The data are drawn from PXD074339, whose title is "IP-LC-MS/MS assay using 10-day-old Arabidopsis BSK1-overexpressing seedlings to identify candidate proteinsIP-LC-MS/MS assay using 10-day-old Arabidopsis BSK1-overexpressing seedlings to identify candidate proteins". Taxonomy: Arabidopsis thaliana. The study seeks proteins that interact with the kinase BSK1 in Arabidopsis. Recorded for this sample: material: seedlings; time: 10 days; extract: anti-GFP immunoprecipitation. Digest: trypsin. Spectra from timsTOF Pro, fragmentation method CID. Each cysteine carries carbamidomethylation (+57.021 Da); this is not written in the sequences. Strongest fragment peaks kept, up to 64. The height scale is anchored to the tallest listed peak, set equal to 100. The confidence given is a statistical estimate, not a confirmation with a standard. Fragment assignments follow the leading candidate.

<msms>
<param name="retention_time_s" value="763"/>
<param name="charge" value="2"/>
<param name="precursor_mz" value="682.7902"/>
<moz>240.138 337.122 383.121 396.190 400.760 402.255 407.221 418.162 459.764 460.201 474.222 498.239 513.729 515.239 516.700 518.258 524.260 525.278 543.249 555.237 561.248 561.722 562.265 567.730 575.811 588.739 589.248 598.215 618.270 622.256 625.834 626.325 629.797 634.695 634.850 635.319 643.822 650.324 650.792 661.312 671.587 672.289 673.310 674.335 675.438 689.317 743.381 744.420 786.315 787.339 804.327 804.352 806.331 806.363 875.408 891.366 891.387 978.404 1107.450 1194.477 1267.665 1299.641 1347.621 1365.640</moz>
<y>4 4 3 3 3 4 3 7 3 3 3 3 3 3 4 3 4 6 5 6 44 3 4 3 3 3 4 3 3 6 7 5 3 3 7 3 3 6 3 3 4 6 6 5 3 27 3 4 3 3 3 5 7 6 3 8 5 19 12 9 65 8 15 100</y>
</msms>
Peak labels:
891.366	y7
978.404	y8
1107.450	y9
1194.477	y10
474.222	b5
561.248	b6
804.327	b8
672.289	y5-NH3
588.739	y10-H2O++
240.138	b3-H2O
543.249	b6-H2O
786.315	b8-H2O
418.162	int SSDQ
Best hit: GLSESSDQPECR
P(correct): 99%
Could also be: none
Mods: only the fixed ones
Chemical formula: C52H85N17O24S
Precursor error: -1.1 ppm
Backbone bonds with an ion: 6 of 11
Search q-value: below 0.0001
Measured neutral mass: 1363.566 Da